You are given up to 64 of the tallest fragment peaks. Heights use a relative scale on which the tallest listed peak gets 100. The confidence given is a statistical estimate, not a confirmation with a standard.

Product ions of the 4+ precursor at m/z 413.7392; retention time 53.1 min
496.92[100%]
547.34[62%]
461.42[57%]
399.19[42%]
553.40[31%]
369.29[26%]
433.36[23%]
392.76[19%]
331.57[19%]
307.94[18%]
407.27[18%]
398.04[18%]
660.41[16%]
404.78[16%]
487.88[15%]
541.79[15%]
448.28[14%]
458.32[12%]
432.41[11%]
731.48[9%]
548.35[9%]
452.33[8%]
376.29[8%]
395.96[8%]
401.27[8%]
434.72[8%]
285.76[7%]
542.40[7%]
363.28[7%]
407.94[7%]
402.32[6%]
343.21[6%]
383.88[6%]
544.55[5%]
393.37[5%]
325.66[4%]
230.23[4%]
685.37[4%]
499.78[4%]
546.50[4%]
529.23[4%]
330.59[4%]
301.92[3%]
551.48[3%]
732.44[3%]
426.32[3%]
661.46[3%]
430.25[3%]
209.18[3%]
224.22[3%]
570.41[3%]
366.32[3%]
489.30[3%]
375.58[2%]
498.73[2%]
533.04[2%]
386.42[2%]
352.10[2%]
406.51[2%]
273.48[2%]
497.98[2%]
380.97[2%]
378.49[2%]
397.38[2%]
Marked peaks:
mz,ion
376.29,y(1)
433.36,y(2)
570.41,y(3)
685.37,y(4)
392.76,y(5)++
461.42,y(6)++
307.94,y(6)+++
496.92,y(7)++
331.57,y(7)+++
553.40,y(8)++
369.29,y(8)+++
448.28,b(2)
547.34,b(3)
660.41,b(4)
731.48,b(5)
541.79,b(8)++
407.27,b(9)+++
452.33,y(6)-H2O++
487.88,y(7)-H2O++
430.25,b(2)-H2O
548.35,b(3) M+1
661.46,b(4) M+1
732.44,b(5) M+1
Candidate peptides:
- [TMT6plex]-MSVIAHVDHGK[TMT6plex] (confident)
Modified residues: a TMT 6/10/11-plex tag on the N-terminus and a TMT 6/10/11-plex tag on K11
Calculated mass: 1650.9281 Da
Matched intensity: 66%
Neutral mass: 1650.928 Da

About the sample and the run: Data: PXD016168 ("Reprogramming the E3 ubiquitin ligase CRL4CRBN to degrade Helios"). Organism(s): Homo sapiens. Recorded for this sample: run type: fraction series; strain: Jurkat; material: cells; health: T-cell acute lymphoblastic leukemia cell line; time: 4 hours; tmt channels: vehicle (DMSO) x3, ALV1 1 µM, ALV2 1 µM; fraction: 14. The sample was digested using trypsin. The instrument in this experiment was Orbitrap Fusion Lumos; ions were fragmented by CID. Fragment m/z values are accurate only to about 0.5.